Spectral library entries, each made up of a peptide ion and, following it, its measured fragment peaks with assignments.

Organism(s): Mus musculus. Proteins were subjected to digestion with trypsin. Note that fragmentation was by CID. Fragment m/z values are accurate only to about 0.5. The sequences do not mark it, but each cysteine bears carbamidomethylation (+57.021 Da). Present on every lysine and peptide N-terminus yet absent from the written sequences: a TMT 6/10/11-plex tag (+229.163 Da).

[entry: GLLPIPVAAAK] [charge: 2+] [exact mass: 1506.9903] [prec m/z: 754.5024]
995.36 ... 1.000 [y8]; 513.20 ... 0.807 [b3]; 785.29 ... 0.607 [y6]; 723.28 ... 0.422 [b5]; 400.14 ... 0.332 [b2]; 736.73 ... 0.286; 996.39 ... 0.229 [y8 M+1]; 1108.51 ... 0.173 [y9]
678.52 ... 0.156; 376.08 ... 0.123 [y1]; 485.24 ... 0.108 [a3]; 372.22 ... 0.107 [a2]; 514.11 ... 0.107 [b3 M+1]; 1132.67 ... 0.106 [b10]; 919.38 ... 0.100 [b7]; 589.26 ... 0.100 [y4]
287.14 ... 0.084 [b1]; 733.65 ... 0.080; 745.16 ... 0.080 [parent-H2O++]; 447.25 ... 0.073 [y2]; 786.41 ... 0.070 [y6 M+1]; 695.25 ... 0.064; 724.35 ... 0.060 [b5 M+1]; 831.01 ... 0.055
1353.52 ... 0.054; 719.25 ... 0.053; 491.68 ... 0.052; 1351.56 ... 0.050; 812.24 ... 0.049; 518.23 ... 0.049 [y3]; 745.83 ... 0.048; 736.05 ... 0.048
898.37 ... 0.046 [y7]; 990.32 ... 0.045; 610.29 ... 0.044 [b4]; 982.33 ... 0.044; 230.12 ... 0.041; 728.03 ... 0.040; 713.26 ... 0.038; 1061.43 ... 0.038 [b9]
1350.58 ... 0.037; 1352.53 ... 0.036; 728.96 ... 0.034; 794.03 ... 0.033; 1109.61 ... 0.032 [y9 M+1]; 739.67 ... 0.032; 377.03 ... 0.032 [y1 M+1]; 737.47 ... 0.029
696.08 ... 0.029; 1349.60 ... 0.029; 689.97 ... 0.028; 593.70 ... 0.028; 732.11 ... 0.027; 548.31 ... 0.024; 725.61 ... 0.024; 732.75 ... 0.024
859.49 ... 0.024; 1278.52 ... 0.024; 523.20 ... 0.023; 860.46 ... 0.023; 676.30 ... 0.023; 808.61 ... 0.023; 623.23 ... 0.023; 1016.97 ... 0.023
746.44 ... 0.023; 933.20 ... 0.022; 848.50 ... 0.022; 818.99 ... 0.022; 997.36 ... 0.022; 687.89 ... 0.021; 743.71 ... 0.021; 401.08 ... 0.021 [b2 M+1]
635.29 ... 0.021; 1131.82 ... 0.020; 869.17 ... 0.020; 1221.85 ... 0.020; 684.94 ... 0.020; 856.59 ... 0.020; 580.01 ... 0.019; 883.86 ... 0.019
715.49 ... 0.019; 624.49 ... 0.019; 763.19 ... 0.018; 393.28 ... 0.018; 747.65 ... 0.018; 781.91 ... 0.018; 884.86 ... 0.018; 1097.53 ... 0.017
879.96 ... 0.017; 767.36 ... 0.016; 900.12 ... 0.016; 721.19 ... 0.016; 975.04 ... 0.016; 692.11 ... 0.016; 936.02 ... 0.016; 968.20 ... 0.016
304.04 ... 0.016; 620.11 ... 0.015; 870.46 ... 0.015; 554.58 ... 0.015
$$$$
Conf.: 99%